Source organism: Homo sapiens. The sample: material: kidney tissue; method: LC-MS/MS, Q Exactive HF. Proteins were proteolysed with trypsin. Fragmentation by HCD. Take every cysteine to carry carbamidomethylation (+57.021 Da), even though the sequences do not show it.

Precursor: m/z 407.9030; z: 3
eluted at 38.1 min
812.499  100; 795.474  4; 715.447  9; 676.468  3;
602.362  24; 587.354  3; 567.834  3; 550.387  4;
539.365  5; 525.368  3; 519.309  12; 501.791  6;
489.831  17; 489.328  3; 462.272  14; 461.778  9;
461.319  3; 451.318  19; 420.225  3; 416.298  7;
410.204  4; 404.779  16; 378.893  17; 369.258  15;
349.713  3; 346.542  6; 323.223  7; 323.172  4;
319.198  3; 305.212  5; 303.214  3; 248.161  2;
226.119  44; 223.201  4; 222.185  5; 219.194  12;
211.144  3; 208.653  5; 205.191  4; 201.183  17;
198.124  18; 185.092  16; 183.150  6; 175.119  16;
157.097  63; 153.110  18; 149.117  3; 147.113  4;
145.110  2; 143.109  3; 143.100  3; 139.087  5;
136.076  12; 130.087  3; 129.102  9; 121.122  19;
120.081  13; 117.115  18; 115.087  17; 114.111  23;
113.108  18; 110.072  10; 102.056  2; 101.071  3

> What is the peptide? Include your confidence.
  SPPQPLGELKR, 99%

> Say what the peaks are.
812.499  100 [y7]; 795.474  4 [y7-NH3]; 715.447  9 [y6]; 676.468  3 [unknown];
602.362  24 [y5]; 587.354  3 [unknown]; 567.834  3 [y10 2+]; 550.387  4 [unknown];
539.365  5 [unknown]; 525.368  3 [unknown]; 519.309  12 [y9 2+]; 501.791  6 [unknown];
489.831  17 [unknown]; 489.328  3 [unknown]; 462.272  14 [y8-NH3 2+]; 461.778  9 [y8-H2O 2+];
461.319  3 [unknown]; 451.318  19 [unknown]; 420.225  3 [internal PPQP]; 416.298  7 [y3];
410.204  4 [b4]; 404.779  16 [unknown]; 378.893  17 [y10 3+]; 369.258  15 [unknown];
349.713  3 [y6-NH3 2+]; 346.542  6 [y9 3+]; 323.223  7 [unknown]; 323.172  4 [internal PPQ];
319.198  3 [unknown]; 305.212  5 [unknown]; 303.214  3 [y2]; 248.161  2 [unknown];
226.119  44 [unknown]; 223.201  4 [unknown]; 222.185  5 [unknown]; 219.194  12 [unknown];
211.144  3 [unknown]; 208.653  5 [y3 2+]; 205.191  4 [unknown]; 201.183  17 [unknown];
198.124  18 [unknown]; 185.092  16 [b2]; 183.150  6 [unknown]; 175.119  16 [y1];
157.097  63 [a2]; 153.110  18 [unknown]; 149.117  3 [unknown]; 147.113  4 [unknown];
145.110  2 [unknown]; 143.109  3 [unknown]; 143.100  3 [unknown]; 139.087  5 [unknown];
136.076  12 [unknown]; 130.087  3 [unknown]; 129.102  9 [unknown]; 121.122  19 [unknown];
120.081  13 [unknown]; 117.115  18 [unknown]; 115.087  17 [unknown]; 114.111  23 [unknown];
113.108  18 [unknown]; 110.072  10 [unknown]; 102.056  2 [immonium E]; 101.071  3 [immonium Q]